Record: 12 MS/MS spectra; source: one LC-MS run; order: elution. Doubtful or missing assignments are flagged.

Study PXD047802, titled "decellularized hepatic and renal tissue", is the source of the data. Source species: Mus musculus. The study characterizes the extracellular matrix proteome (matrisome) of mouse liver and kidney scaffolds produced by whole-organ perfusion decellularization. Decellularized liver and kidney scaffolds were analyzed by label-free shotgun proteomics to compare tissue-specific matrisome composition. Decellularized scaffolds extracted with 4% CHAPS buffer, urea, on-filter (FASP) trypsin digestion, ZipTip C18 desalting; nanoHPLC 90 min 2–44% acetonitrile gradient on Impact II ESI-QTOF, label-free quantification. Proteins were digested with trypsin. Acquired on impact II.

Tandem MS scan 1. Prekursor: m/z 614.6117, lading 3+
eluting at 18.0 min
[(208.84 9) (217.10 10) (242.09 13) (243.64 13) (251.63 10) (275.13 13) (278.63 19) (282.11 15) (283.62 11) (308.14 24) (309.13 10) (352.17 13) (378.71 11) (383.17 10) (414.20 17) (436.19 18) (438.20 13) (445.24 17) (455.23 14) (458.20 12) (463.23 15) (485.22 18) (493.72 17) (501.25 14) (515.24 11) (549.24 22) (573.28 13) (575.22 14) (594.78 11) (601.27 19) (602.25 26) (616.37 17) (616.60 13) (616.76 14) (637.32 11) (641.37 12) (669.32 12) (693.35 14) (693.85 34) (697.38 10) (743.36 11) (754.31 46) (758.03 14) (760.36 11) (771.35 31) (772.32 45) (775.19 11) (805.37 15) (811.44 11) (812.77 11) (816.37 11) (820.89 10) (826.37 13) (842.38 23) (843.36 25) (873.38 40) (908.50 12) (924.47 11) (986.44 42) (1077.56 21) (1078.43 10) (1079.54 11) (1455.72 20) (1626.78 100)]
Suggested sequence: GEP[Oxidation]GSVGAQGP[Oxidation]P[Oxidation]GPSGEEGK (0.35)
Peak annotations: 282.11 (b3-H2O), 352.17 (y7^2), 493.72 (y10^2), 760.36 (y8), 873.38 (y9), 986.44 (y10)

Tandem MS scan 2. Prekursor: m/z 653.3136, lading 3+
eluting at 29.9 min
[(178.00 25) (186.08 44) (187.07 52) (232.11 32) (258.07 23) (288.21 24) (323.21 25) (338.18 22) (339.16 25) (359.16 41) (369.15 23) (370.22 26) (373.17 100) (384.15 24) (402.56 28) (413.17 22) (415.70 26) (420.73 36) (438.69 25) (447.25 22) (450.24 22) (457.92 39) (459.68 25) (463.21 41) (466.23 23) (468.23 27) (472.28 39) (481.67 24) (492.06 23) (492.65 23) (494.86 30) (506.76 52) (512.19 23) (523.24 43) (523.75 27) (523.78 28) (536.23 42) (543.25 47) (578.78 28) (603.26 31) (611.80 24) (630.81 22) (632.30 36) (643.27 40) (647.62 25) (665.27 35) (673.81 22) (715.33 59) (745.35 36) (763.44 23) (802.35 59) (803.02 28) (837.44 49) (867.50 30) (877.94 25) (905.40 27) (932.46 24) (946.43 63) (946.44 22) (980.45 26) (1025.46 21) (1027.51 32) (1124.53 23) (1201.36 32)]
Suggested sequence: GEP[Oxidation]GPHGIQGPIGP[Oxidation]P[Oxidation]GEEGK (0.30)
Peak annotations: 187.07 (b2), 373.17 (y7^2), 506.76 (y10^2), 578.78 (b12^2), 632.30 (y6), 745.35 (y7), 802.35 (y8), 946.44 (b10), 1025.46 (b11-H2O)

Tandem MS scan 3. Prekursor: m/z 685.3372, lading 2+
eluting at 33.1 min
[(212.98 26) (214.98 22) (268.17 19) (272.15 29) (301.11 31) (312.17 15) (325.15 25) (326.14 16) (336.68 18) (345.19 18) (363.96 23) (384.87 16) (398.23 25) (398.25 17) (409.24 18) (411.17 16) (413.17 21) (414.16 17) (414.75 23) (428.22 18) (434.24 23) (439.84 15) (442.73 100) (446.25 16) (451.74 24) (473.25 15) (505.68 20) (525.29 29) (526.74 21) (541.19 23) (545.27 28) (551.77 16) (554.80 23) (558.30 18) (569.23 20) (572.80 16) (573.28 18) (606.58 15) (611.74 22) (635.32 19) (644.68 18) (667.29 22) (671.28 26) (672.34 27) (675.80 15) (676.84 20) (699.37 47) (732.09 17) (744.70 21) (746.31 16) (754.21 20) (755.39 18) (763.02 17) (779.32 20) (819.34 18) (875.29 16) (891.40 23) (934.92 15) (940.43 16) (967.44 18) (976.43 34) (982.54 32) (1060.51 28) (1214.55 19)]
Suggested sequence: GEGGSP[Oxidation]GLP[Oxidation]GIAGP[Oxidation]R (0.40)
Peak annotations: 301.11 (b4), 345.19 (y3), 676.84 (prec-NH3^2), 699.37 (y7), 982.54 (y10)

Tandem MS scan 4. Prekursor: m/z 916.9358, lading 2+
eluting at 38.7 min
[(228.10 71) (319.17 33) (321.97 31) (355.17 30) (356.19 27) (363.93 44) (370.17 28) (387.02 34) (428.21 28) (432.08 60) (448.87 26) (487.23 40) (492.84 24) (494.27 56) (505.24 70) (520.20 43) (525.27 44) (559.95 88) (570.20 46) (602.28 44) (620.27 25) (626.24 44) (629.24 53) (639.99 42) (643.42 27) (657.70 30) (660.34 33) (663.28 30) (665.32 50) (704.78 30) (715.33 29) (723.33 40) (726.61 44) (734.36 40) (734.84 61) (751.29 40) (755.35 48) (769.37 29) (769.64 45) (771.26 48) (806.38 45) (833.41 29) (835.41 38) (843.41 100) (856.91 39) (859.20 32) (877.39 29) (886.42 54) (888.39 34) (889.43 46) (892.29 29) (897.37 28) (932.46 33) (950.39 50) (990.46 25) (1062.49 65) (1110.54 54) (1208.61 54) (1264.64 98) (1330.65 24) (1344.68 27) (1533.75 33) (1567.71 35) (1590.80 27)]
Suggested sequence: GPP[Oxidation]GPM[Oxidation]GPPGLAGPP[Oxidation]GESGR (0.15); GPP[Oxidation]GP[Oxidation]MGPPGLAGPP[Oxidation]GESGR (0.05); GP[Oxidation]P[Oxidation]GPMGPPGLAGPP[Oxidation]GESGR (0.05)
Positional isomers that this scan does not fully resolve.
Peak annotations, taking the likeliest candidate: 319.17 (y3), 487.23 (y5-H2O), 505.24 (y5), 715.33 (y7), 843.41 (y9), 877.39 (b10), 990.46 (b11), 1110.54 (y12), 1264.64 (y14)

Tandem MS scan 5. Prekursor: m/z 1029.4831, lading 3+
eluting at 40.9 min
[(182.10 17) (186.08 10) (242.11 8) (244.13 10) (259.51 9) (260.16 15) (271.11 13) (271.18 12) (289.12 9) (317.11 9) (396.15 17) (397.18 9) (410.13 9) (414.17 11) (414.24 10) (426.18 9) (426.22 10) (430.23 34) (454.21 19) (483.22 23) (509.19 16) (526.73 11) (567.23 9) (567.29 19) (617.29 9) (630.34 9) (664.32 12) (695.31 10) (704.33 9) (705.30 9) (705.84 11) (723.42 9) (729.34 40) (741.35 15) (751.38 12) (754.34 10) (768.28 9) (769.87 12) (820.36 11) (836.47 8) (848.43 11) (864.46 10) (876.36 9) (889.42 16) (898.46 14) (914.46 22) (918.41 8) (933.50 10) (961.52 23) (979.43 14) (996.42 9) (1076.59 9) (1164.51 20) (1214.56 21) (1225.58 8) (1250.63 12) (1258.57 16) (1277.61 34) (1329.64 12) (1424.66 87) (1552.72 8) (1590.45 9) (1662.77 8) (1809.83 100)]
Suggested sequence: GDSGPP[Oxidation]GPQGLQGIP[Oxidation]GTGGPP[Oxidation]GENGKP[Oxidation]GEP[Oxidation]GP[Oxidation]K (0.35)
Peak annotations: 242.11 (SGP internal), 260.16 (y2), 289.12 (a4), 317.11 (b4), 396.15 (b5-H2O), 397.18 (PP[Oxidation]GE internal), 414.17 (b5), 430.23 (y4), 483.22 (P[Oxidation]GTGGP internal), 509.19 (b6-H2O), 704.33 (y14-NH3^2), 729.34 (y7), 741.35 (y15^2), 769.87 (y16^2), 914.46 (y9), 979.43 (b11), 1164.51 (b13), 1214.56 (y12), 1277.61 (b14), 1424.66 (y14), 1662.77 (b19), 1809.83 (y19)

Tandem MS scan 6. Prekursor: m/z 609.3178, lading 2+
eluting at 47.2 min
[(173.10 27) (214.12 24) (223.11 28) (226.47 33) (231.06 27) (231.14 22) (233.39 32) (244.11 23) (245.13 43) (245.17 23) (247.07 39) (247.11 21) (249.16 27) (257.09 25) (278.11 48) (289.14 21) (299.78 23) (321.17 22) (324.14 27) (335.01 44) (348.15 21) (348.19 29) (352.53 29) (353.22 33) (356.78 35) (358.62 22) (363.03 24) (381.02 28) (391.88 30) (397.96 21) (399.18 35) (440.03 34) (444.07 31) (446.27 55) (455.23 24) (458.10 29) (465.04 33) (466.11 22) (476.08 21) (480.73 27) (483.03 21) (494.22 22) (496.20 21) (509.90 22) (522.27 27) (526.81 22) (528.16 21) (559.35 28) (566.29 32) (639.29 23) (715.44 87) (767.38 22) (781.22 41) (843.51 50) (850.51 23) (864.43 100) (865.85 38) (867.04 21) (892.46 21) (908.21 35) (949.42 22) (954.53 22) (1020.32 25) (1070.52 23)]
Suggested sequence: MDQQGVISAIR (0.90)
From protein: Collagen alpha-3(VI) chain (Col6a3, E9PWQ3)
Peak annotations: 247.07 (b2), 446.27 (y4), 559.35 (y5), 715.44 (y7), 954.53 (y9-NH3)

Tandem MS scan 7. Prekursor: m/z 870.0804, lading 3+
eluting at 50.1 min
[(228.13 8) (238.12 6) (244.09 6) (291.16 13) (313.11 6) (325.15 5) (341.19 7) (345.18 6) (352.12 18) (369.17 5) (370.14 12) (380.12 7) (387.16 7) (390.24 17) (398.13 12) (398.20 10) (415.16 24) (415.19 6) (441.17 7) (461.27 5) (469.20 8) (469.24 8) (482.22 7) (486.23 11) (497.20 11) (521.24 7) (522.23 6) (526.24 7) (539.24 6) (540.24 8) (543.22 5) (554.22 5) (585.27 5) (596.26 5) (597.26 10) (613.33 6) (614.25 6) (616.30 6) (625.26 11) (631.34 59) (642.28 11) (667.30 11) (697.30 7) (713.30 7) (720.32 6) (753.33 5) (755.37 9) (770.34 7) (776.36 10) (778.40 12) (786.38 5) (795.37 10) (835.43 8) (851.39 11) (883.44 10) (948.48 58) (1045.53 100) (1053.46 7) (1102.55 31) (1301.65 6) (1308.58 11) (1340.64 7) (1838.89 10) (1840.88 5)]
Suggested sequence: no peptide assigned

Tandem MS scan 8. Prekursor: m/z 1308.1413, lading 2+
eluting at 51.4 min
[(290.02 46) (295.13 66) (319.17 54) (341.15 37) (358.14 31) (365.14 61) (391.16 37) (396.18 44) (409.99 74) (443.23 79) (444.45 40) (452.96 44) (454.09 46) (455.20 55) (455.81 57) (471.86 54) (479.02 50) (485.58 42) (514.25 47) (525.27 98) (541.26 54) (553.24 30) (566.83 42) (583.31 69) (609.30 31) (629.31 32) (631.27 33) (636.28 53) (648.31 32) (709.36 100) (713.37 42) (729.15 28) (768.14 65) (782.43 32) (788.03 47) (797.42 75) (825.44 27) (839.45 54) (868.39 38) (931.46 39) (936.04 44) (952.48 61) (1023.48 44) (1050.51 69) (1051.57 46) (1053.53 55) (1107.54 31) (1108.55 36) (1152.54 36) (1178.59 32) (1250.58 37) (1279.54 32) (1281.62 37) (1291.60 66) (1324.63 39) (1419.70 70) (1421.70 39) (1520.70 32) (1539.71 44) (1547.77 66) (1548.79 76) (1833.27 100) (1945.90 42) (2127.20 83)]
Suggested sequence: GENGIVGPTGSVGAAGPSGPNGPP[Oxidation]GPVGSR (0.35)
Peak annotations: 319.17 (y3), 358.14 (b4), 609.30 (b7-H2O), 782.43 (y8), 839.45 (y9), 1050.51 (b12-H2O), 1107.54 (y12), 1108.55 (y12 iso1), 1178.59 (b14-H2O), 1250.58 (b15-NH3), 1324.63 (b16), 1419.70 (y16), 1421.70 (b17), 1547.77 (y18)

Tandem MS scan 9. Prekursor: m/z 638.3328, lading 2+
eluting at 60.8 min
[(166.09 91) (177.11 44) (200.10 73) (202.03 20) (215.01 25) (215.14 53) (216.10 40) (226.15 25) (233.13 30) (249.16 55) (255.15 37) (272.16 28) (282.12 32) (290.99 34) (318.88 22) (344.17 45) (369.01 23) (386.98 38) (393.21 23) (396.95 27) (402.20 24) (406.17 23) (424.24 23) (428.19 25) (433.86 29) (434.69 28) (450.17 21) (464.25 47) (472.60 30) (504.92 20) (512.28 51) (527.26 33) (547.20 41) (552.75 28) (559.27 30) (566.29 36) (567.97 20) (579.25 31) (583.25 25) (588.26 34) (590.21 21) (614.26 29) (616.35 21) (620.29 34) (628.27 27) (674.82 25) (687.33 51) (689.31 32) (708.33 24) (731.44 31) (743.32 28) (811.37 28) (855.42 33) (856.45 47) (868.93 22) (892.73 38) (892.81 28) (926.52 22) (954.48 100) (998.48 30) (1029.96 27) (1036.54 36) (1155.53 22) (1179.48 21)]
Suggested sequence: KDESQVPAVVGF (0.70)
Peak annotations: 166.09 (y1), 344.17 (b6^2), 588.26 (b5), 687.33 (b6), 855.42 (b8), 954.48 (b9)

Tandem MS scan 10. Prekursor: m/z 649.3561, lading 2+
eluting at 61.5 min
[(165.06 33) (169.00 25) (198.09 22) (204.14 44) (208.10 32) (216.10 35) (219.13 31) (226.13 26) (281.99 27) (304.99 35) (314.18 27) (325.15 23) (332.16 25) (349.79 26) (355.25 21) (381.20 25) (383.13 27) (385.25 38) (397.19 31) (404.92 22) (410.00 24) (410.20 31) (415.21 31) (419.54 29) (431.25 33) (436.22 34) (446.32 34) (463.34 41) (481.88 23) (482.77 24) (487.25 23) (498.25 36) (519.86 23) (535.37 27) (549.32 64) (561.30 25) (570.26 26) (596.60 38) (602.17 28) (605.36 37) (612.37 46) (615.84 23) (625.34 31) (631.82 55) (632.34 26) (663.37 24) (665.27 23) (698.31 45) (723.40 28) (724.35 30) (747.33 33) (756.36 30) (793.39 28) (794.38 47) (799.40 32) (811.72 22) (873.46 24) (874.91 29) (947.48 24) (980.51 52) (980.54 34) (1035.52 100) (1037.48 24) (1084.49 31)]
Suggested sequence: HAQVISSSGIVSL (0.35)
Peak annotations: 219.13 (y2), 397.19 (b8-NH3^2), 436.22 (b4), 549.32 (b5), 793.39 (b8-NH3), 980.51 (b10)

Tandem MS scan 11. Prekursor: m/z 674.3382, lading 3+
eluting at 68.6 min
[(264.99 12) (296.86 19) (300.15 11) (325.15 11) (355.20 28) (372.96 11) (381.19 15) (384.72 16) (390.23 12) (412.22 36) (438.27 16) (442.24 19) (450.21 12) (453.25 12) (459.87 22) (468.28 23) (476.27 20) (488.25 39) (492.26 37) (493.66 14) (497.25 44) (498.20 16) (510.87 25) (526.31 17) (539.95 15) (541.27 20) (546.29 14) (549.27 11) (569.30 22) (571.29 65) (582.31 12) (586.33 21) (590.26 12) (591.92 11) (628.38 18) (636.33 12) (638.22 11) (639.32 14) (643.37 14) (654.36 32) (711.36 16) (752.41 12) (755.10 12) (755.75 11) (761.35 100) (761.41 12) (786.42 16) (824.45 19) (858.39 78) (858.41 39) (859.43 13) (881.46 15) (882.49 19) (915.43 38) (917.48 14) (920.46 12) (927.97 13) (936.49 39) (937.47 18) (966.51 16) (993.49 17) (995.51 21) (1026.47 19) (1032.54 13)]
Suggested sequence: GLP[Oxidation]GALGEIGPQGPPGDP[Oxidation]GFR (0.35)
Peak annotations: 300.15 (LGE internal), 355.20 (LP[Oxidation]GA internal), 381.19 (y7^2), 412.22 (b5), 492.26 (y4), 590.26 (y5-NH3), 711.36 (b8), 761.35 (y7), 824.45 (b9), 858.41 (y8), 881.46 (b10), 915.43 (y9), 1026.47 (y10-NH3)

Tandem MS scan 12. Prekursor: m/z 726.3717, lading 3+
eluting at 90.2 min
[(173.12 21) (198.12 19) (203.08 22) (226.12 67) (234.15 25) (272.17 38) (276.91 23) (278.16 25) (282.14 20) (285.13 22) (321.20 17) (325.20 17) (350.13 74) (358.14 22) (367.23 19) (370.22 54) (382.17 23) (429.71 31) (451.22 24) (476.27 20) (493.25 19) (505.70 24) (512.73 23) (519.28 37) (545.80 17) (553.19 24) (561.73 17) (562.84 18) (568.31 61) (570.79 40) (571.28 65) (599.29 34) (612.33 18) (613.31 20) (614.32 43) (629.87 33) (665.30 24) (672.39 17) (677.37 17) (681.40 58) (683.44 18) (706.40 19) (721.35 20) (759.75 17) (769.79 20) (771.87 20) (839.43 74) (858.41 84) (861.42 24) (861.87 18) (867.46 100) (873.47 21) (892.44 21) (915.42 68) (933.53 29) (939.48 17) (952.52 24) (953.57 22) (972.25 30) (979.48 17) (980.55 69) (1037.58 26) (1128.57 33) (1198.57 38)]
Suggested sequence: RGLP[Oxidation]GALGEIGPQGPP[Oxidation]GDPGFR (0.20); RGLP[Oxidation]GALGEIGPQGPPGDP[Oxidation]GFR (0.20)
Positional isomers that this scan does not fully resolve.
Peak annotations, taking the likeliest candidate: 429.71 (y8^2), 519.28 (b11^2), 568.31 (b6), 570.79 (y11^2), 599.29 (y12^2), 681.40 (b7), 858.41 (y8), 867.46 (b9), 915.42 (y9), 980.55 (b10), 1037.58 (b11)